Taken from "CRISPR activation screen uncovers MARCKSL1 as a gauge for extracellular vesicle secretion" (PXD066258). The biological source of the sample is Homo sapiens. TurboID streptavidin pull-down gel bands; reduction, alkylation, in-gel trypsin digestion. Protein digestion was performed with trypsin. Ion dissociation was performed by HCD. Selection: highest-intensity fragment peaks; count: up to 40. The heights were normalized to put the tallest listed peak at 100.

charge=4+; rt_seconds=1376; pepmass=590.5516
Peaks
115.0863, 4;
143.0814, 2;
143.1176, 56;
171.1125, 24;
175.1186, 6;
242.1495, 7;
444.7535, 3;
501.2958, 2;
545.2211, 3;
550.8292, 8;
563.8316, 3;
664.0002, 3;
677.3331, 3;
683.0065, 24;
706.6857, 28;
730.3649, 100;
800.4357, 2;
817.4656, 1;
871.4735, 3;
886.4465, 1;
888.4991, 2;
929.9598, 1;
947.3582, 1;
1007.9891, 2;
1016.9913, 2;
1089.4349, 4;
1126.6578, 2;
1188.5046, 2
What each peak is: 175.1186: y1 +R | 817.4656: y7 | 888.4991: y8 +A | 444.7535: y8++ | 501.2958: y9++ +I | 550.8292: y10++ +V | 664.0002: y17+++ | 683.0065: y18+++ +G | 706.6857: y19+++ +A | 730.3649: y20+++ +A | 171.1125: b2 +AV | 242.1495: b3 +A | 800.4357: y7-NH3 | 871.4735: y8-NH3 | 886.4465: y15-NH3++ | 929.9598: y16-NH3++ | 143.1176: a2 | 115.0863: internal AA-CO | 143.0814: internal AA
Possible identities: {"AVAAGNSC(+57.02)RQEDVIATANLSRR": "90%"}
PTMs: carbamidomethylation on C8; Monoisotopic mass: 2358.1822 Da; Error: -2.1 ppm; Intensity explained: 92%; Backbone bonds with an ion: 9 of 21; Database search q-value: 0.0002; Protein match: Talin-1 (TLN1, Q9Y490); Residues: 2189-2210; Organism: Homo sapiens; Measured neutral mass: 2358.177 Da